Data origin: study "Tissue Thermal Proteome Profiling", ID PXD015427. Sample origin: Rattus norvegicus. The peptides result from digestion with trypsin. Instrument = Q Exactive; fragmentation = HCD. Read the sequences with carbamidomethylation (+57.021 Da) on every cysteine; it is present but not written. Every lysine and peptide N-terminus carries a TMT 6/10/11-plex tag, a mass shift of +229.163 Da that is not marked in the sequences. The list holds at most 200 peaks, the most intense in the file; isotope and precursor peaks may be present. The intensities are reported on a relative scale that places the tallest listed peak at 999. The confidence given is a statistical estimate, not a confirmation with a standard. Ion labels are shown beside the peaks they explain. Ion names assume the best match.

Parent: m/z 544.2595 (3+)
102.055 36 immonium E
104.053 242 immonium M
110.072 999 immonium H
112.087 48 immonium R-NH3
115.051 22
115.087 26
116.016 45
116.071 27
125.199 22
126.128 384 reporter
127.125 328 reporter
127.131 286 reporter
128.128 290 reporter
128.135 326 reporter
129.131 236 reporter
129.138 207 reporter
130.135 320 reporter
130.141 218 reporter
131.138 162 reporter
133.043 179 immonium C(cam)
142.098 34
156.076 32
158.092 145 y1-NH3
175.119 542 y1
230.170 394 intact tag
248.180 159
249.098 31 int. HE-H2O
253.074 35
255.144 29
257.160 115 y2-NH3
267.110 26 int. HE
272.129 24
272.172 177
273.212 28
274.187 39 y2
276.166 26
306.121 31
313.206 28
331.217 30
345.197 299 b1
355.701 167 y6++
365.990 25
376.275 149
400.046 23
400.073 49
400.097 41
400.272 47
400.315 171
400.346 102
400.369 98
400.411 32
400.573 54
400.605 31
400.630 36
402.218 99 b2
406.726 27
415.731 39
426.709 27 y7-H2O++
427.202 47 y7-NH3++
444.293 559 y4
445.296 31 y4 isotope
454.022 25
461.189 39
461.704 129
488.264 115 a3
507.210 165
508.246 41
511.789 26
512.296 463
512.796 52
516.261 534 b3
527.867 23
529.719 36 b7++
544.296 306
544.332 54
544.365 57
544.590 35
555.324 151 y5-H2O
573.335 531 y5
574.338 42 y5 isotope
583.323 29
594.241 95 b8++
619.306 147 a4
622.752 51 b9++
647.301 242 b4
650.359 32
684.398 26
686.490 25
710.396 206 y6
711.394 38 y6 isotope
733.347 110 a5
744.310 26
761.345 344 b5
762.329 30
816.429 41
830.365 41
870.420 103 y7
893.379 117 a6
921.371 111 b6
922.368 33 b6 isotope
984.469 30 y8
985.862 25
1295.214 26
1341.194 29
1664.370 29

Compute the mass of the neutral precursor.
1629.757 Da, which is the difference m/z − 1.00728 multiplied by 3.

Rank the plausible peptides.
N(deam)GNMNCHEGIVR (confidence 99%)

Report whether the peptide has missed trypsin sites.
Missed sites: 0.